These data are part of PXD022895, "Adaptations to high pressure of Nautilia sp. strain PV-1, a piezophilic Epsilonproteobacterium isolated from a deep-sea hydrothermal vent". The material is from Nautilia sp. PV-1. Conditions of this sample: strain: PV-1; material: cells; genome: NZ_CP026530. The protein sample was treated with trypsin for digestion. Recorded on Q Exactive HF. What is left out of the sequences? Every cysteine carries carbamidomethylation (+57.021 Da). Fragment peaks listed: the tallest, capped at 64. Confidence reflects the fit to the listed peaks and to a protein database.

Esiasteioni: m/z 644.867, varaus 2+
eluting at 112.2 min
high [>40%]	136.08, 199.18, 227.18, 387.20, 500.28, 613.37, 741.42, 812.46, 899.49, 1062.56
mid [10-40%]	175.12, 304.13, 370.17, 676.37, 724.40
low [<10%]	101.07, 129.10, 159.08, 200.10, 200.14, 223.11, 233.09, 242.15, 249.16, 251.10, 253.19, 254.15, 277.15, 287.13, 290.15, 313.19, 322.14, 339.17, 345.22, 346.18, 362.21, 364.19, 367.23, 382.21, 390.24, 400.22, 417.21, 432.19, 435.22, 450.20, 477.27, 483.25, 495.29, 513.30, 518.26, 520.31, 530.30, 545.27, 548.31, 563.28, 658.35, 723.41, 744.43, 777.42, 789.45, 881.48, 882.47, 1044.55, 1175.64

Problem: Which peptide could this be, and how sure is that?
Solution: LLYSAQIIPDR (99%)

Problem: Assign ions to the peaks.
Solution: imm. Q at 101.07, imm. Y at 136.08, int(SA) at 159.08, y1+ at 175.12, a2+ at 199.18, int(AQ) at 200.10, int(YS-CO) at 223.11, b2+ at 227.18, int(YS-H2O) at 233.09, int(QI) at 242.15, int(LY-CO) at 249.16, int(YS) at 251.10, int(LY) at 277.15, int(SAQ) at 287.13, y2+ at 290.15, int(YSA-H2O) at 304.13, int(AQI) at 313.19, int(YSA) at 322.14, int(LYS-H2O) at 346.18, y6-H2O++ at 362.21, int(LYS) at 364.19, y3-NH3+ at 370.17, y3+ at 387.20, b3+ at 390.24, int(SAQI) at 400.22, int(LYSA) at 435.22, int(YSAQ) at 450.20, b4+ at 477.27, y4-NH3+ at 483.25, y4+ at 500.28, a5+ at 520.31, b5-H2O+ at 530.30, b5+ at 548.31, y5+ at 613.37, b6-H2O+ at 658.35, b6+ at 676.37, y6-H2O+ at 723.41, y6-NH3+ at 724.40, y6+ at 741.42, b7+ at 789.45, y7+ at 812.46, y8-H2O+ at 881.48, y8-NH3+ at 882.47, y8+ at 899.49, y9-H2O+ at 1044.55, y9+ at 1062.56, y10+ at 1175.64

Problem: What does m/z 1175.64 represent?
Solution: m/z 1175.64 represents y10+, namely the last 10 residues (LYSAQIIPDR), charge 1+.